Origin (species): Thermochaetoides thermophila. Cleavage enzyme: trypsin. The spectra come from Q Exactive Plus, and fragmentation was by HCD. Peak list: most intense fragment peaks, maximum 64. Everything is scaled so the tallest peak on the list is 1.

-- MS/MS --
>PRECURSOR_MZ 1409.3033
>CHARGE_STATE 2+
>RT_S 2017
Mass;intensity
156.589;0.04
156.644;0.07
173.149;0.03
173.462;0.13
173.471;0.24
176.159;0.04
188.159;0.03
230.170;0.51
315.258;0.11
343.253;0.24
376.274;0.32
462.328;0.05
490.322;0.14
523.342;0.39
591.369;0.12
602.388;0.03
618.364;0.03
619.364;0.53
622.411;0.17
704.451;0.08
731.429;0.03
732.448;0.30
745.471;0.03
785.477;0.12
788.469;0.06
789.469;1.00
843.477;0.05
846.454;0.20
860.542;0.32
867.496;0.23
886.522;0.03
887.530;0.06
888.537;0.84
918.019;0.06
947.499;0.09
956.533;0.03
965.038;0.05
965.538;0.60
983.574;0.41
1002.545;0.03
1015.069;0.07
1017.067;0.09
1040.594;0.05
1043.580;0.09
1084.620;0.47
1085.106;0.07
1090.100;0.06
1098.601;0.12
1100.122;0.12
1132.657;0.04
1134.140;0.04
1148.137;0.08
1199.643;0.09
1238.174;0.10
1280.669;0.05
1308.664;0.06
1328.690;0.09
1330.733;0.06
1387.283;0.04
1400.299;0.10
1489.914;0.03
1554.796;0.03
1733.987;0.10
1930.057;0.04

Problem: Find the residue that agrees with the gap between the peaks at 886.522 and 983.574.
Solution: The gap is 97.052, which matches proline (P), residue mass 97.053.

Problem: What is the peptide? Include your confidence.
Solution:
  (+229.16)-LFELGVPFK(+229.16)EDTPTYVFK(+229.16): very strong

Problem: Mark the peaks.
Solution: y1 = 376.274 | y2 = 523.342 | y3 = 622.411 | y4 = 785.477 | y5 = 886.522 | y6 = 983.574 | y7 = 1084.620 | y8 = 1199.643 | y9 = 1328.690 | y10 2+ = 843.477 | y12 = 1930.057 | y12 2+ = 965.538 | y13 2+ = 1015.069 | y14 2+ = 1043.580 | y15 2+ = 1100.122 | y17 2+ = 1238.174 | b1 = 343.253 | b2 = 490.322 | b3 = 619.364 | b4 = 732.448 | b5 = 789.469 | b6 = 888.537 | b8 = 1132.657 | b9 = 1489.914 | b11 = 1733.987 | b11 2+ = 867.496 | b12 2+ = 918.019 | b14 2+ = 1017.067 | b15 2+ = 1098.601 | b16 2+ = 1148.137 | y12-H2O 2+ = 956.533 | a1 = 315.258 | a2 = 462.328 | a3 = 591.369 | a4 = 704.451 | a6 = 860.542 | parent-H2O 2+ = 1400.299 | int(PFK(+229.16)) = 602.388 | int(PFK(+229.16)E) = 731.429 | int(PFK(+229.16)ED) = 846.454 | int(PFK(+229.16)EDT) = 947.499 | whole tag = 230.170